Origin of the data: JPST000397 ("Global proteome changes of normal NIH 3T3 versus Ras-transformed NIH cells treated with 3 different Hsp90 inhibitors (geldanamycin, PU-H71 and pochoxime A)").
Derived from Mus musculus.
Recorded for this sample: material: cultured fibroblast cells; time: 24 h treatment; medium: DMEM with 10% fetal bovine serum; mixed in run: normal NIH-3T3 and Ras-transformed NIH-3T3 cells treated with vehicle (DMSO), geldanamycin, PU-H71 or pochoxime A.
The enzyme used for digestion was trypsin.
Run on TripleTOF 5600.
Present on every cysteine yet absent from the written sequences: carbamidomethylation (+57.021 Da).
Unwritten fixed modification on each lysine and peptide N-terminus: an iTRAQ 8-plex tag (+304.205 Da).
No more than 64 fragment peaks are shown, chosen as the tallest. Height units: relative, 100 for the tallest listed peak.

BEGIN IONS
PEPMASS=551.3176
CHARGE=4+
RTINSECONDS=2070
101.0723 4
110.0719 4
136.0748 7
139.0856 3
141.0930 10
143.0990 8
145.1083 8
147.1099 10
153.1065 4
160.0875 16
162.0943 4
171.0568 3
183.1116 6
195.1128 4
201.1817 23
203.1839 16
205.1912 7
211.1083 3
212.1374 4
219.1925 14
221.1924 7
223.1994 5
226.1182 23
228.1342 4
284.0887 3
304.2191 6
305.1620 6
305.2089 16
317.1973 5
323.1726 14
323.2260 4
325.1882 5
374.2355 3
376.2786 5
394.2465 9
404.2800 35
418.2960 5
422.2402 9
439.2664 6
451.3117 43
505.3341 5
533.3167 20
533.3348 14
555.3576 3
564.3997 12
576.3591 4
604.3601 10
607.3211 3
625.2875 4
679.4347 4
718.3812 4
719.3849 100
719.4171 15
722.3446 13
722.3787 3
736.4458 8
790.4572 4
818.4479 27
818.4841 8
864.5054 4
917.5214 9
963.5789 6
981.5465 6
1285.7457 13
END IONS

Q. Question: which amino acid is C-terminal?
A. That is lysine (K).

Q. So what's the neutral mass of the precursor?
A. 2201.241 Da, i.e. (m/z − 1.00728) × 4.

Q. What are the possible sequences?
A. VEADVVPPQVQGDLK, secure, 99%

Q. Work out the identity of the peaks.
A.
mz,ion
195.1128,int PP
226.1182,int PQ
228.1342,int QV
305.2089,tag ion
323.1726,int PPQ
325.1882,int PQV
404.2800,b1
422.2402,int VPPQ
451.3117,y1
505.3341,a2
533.3167,b2
564.3997,y2
576.3591,a3
604.3601,b3
607.3211,int PPQVQG
625.2875,int PQVQGD
679.4347,y3
719.3849,b4
719.4171,y4-NH3
736.4458,y4
790.4572,a5
818.4479,b5
864.5054,y5
917.5214,b6
963.5789,y6
1285.7457,y9

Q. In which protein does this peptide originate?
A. AHNAK nucleoprotein 2 (Ahnak2, A0A7N9VR94), residues 871 to 885.

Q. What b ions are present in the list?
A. b1, b2, b3, b4, b5 and b6.

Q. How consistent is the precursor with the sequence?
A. The expected m/z is 551.3202, making the error -4.7 ppm.

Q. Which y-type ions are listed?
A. y1, y2, y3, y4, y5, y6 and y9.